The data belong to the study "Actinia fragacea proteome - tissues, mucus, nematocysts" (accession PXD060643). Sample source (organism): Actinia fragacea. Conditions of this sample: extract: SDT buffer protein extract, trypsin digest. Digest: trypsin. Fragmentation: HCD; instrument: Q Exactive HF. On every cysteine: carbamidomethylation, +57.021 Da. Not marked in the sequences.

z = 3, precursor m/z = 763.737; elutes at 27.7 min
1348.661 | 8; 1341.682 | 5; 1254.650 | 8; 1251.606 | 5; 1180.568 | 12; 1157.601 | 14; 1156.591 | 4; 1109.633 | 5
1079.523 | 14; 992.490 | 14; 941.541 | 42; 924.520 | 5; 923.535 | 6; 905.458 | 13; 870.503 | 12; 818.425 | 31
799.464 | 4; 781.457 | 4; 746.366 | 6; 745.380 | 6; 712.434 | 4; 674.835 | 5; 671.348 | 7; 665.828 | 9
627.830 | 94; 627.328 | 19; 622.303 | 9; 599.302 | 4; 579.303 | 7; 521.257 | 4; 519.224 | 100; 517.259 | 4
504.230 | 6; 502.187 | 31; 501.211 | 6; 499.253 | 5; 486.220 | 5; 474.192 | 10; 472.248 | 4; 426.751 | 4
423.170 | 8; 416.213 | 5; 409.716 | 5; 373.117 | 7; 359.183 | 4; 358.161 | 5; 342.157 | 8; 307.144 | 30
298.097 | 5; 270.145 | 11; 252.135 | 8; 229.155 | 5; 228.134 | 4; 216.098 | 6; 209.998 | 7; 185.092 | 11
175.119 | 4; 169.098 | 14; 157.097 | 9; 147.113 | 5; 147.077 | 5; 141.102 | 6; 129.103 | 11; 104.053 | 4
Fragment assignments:
- b9, 941.54
- y8, 818.43
- y10, 992.49
- y11, 1079.52
- y9, 905.46
- b8, 870.50
- y12, 1180.57
- PAT internal, 270.15
- y1-H2O, 129.10
- y6, 622.30
- y14-H2O²⁺, 665.83
- y14, 1348.66
- PAT-H2O internal, 252.14
- y5-NH3, 504.23
- b9-H2O, 923.54
- y13, 1251.61
- b11, 1109.63
- y8²⁺, 409.72
- y14²⁺, 674.84
- y4-H2O, 416.21
- y1, 147.11
- b9-NH3, 924.52
- b6, 712.43
- y5, 521.26
- b8-H2O²⁺, 426.75
- b7-H2O, 781.46
- b7, 799.46
Rank 1: KIQQTLSAAPATSSSPVTSASEK - 99%
Molecular formula: C96H165N27O37
Monoisotopic mass: 2288.1860 Da
Backbone bonds with an ion: 13 of 22
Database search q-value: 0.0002
Order taken from the database: K1-L6, P16-V17, S19-E22